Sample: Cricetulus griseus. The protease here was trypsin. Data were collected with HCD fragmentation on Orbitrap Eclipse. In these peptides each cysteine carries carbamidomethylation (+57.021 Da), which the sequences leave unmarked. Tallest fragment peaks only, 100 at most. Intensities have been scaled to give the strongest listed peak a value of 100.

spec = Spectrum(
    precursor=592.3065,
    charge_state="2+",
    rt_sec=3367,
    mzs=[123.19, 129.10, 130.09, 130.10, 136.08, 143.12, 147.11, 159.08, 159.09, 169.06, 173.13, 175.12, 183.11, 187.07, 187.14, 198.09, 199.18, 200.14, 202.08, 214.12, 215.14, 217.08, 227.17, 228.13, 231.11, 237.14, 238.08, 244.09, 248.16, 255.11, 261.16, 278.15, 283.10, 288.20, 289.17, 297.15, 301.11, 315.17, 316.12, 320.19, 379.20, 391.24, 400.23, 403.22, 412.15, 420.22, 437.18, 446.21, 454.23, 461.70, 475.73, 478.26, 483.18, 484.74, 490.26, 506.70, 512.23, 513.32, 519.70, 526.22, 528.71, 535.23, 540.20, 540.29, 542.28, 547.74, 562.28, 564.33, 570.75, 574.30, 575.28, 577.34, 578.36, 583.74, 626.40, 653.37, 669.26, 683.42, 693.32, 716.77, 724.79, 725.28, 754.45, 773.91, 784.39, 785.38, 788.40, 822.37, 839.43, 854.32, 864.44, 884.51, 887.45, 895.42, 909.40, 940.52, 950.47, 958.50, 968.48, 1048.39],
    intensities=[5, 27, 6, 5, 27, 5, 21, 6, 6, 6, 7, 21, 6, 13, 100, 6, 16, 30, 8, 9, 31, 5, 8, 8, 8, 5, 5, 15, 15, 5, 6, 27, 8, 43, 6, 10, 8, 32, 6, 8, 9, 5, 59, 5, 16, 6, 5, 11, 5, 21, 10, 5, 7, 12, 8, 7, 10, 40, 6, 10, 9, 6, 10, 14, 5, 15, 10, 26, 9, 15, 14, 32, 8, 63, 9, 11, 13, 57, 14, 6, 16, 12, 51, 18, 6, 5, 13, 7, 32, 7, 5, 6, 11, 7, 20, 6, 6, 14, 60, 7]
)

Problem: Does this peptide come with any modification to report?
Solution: No, nothing to report.

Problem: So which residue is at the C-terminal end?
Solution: R, that is, arginine.

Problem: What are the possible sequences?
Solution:
1. EGGGEAGLLPGAR | 0.99

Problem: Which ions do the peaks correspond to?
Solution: 159.08 is a2, 169.06 is b2-H2O, 175.12 is y1, 187.07 is b2, 244.09 is b3, 283.10 is b4-H2O, 301.11 is b4, 400.23 is y4, 412.15 is b5-H2O, 483.18 is b6-H2O, 513.32 is y5, 540.20 is b7-H2O, 626.40 is y6, 683.42 is y7, 754.45 is y8, 784.39 is b9, 940.52 is y10
Apparently also in the isolation window: TLEGELHDLR/2 at m/z 591.81, with 215.14 is b2, 288.20 is y2, 540.29 is y4, 653.37 is y5, 839.43 is y7, 968.48 is y8